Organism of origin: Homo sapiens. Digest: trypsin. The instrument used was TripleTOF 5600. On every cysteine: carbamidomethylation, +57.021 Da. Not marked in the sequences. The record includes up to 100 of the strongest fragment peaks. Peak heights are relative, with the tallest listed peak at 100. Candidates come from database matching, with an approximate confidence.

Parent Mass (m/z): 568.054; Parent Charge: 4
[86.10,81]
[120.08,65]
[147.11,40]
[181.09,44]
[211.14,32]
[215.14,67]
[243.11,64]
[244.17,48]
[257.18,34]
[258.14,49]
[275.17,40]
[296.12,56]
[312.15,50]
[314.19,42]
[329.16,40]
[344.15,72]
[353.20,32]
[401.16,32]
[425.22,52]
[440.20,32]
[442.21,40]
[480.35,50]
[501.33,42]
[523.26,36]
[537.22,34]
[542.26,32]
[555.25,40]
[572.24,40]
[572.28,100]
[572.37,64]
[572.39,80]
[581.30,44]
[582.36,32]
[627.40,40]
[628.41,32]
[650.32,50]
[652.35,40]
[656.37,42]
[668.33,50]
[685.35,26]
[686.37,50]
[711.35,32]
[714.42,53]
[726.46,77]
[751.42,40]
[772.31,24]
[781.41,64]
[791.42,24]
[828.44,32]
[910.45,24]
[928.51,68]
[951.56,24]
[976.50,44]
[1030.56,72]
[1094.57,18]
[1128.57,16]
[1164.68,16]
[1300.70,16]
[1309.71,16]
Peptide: TNQIDLLQAEISENQAIIQK, 90%
Formula: C97H165N27O35 | Intensity explained: 28% | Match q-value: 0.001 | Protein: Golgin subfamily B member 1 (GOLGB1, Q14789) | Species: Homo sapiens | Neutral mass: 2268.187 Da
Peak assignments: 86.10 imm(L/I), 147.11 y1, 258.14 y2-17, 275.17 y2, 344.15 b3, 501.33 y4, 555.25 b5-17, 572.28 b5, 572.37 y5, 668.33 b6-17, 685.35 b6, 781.41 b7-17, 1030.56 y9